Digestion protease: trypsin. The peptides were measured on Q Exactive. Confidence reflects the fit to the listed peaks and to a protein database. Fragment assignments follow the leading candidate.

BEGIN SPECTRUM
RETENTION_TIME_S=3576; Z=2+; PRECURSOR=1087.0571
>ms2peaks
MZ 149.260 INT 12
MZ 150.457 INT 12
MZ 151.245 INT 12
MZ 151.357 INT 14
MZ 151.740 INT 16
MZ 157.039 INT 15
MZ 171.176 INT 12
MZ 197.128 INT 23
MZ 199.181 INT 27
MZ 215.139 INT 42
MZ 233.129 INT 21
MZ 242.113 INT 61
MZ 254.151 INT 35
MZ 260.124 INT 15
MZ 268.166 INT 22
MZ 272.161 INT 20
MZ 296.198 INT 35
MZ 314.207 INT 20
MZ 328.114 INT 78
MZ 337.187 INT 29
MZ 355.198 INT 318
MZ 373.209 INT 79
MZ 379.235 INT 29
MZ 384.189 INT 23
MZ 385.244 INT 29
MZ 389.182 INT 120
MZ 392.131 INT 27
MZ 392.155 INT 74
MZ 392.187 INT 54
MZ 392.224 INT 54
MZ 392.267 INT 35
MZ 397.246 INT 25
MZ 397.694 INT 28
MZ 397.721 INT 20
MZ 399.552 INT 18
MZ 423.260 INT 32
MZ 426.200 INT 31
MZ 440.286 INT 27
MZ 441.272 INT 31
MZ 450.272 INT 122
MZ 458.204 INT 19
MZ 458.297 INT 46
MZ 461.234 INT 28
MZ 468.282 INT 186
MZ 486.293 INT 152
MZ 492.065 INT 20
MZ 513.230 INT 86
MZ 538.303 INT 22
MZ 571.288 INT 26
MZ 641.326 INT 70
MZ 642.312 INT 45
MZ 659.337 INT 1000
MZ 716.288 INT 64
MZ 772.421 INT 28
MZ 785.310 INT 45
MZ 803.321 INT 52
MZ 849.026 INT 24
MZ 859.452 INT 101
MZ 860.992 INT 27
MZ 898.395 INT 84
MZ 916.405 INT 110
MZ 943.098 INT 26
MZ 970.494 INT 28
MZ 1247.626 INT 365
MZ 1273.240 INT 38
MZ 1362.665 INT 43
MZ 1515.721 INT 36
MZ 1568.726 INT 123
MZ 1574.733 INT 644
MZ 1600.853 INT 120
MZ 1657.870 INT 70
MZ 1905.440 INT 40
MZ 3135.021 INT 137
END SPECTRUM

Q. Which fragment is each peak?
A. y6 (659.337); y14 (1574.733); y11 (1247.626); b4-H2O (355.198); b5-H2O (468.282); b5 (486.293); internal-PYQ (389.182); y8 (859.452); internal-PTANE (513.230); b4 (373.209); internal-PDD (328.114); y6-H2O (641.326); internal-PDDPYQ (716.288); internal-TAS-H2O (242.113); a5 (458.297); y6-NH3 (642.312); y12 (1362.665); b2 (215.139); internal-ASL-H2O (254.151); internal-SLL-H2O (296.198); internal-ASLL (385.244); y4 (461.234); y9-NH3 (970.494); y7 (772.421); internal-PTAN (384.189); b2-H2O (197.128); b3-H2O (268.166); internal-ASL (272.161); internal-SLL (314.207); internal-TAS (260.124)

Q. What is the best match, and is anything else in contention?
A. ITASLLPDDPYQSIPTANEK (prob. 99%)

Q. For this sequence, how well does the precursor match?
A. Calculated m/z: 1087.0548; error: +2.1 ppm.

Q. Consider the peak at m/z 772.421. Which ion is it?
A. That's y7 at m/z 772.421, in other words the last 7 residues (IPTANEK), charge 1+.